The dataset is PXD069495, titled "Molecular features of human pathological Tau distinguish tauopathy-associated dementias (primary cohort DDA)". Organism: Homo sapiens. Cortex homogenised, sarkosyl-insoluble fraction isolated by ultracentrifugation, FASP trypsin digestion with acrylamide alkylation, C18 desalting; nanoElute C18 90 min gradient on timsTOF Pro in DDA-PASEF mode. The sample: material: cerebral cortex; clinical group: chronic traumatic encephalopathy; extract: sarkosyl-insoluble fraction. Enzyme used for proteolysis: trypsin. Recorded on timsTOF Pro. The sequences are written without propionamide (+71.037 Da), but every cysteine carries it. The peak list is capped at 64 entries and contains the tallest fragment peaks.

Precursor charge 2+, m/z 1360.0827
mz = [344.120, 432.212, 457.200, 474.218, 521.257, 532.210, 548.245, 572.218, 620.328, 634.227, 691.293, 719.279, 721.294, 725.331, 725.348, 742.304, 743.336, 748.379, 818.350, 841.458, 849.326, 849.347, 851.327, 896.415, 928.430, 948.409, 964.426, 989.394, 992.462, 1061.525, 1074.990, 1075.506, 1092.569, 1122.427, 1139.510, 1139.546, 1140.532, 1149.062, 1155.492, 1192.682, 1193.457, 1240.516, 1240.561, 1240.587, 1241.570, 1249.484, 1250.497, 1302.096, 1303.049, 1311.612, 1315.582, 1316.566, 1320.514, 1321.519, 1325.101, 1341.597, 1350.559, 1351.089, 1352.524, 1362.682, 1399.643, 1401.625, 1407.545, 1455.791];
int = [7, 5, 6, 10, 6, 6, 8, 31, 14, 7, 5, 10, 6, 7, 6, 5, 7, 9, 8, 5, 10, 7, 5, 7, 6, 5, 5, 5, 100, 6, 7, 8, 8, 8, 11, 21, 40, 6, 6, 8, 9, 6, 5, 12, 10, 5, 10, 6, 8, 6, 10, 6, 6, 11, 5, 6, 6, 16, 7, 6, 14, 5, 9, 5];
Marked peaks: y5 (620.328) | y6 (748.379) | y8 (992.462) | y9 (1139.546) | y10 (1240.587) | y11 (1311.612) | y24^2 (1303.049) | b7 (849.326) | b10 (1122.427) | b11 (1193.457) | b12 (1250.497) | b13 (1321.519) | b9-H2O (989.394) | precursor-H2O^2 (1351.089)
Match: (+43.01)-ADDLDFETGDAGASATFPM(+15.99)QCSALR - 60% / (+43.01)-ADDLDFETGDAGASATFP(+15.99)MQCSALR - 10%